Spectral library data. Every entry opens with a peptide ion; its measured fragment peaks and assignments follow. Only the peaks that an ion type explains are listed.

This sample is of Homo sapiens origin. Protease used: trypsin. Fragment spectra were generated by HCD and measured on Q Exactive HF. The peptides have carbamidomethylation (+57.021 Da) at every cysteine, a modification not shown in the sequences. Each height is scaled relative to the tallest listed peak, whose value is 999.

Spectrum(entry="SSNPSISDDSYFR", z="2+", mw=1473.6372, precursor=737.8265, peak_list=[(120.081, 137, "immonium F"), (136.076, 751, "immonium Y"), (175.118, 182, "y1+"), (455.189, 70, "b5-H2O+"), (572.285, 218, "y4+"), (593.771, 368, "y10++"), (687.307, 187, "y5+"), (802.342, 165, "y6+"), (889.371, 999, "y7+"), (1002.449, 392, "y8+"), (1089.488, 401, "y9+"), (1168.523, 65, "y10-H2O+"), (1186.540, 938, "y10+")])
Estimated probability: 99%

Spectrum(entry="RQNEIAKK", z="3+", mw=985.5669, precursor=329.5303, peak_list=[(74.061, 158, "y1++"), (84.045, 191, "immonium E-H2O"), (84.081, 822, "immonium K-NH3"), (86.097, 848, "immonium L/I"), (87.056, 148, "immonium N"), (102.055, 353, "immonium E"), (112.087, 113, "immonium R-NH3"), (129.102, 999, "y1-H2O+"), (130.087, 184, "y1-NH3+"), (147.113, 319, "y1+"), (275.207, 75, "y2+"), (285.167, 176, "b2+"), (323.850, 64, "precursor-NH3+++"), (346.246, 264, "y3+"), (382.179, 67, "b3-NH3+"), (399.211, 274, "b3+"), (459.329, 92, "y4+"), (500.255, 77, "a4+"), (511.224, 59, "b4-NH3+"), (528.250, 283, "b4+")])
Estimated probability: 99%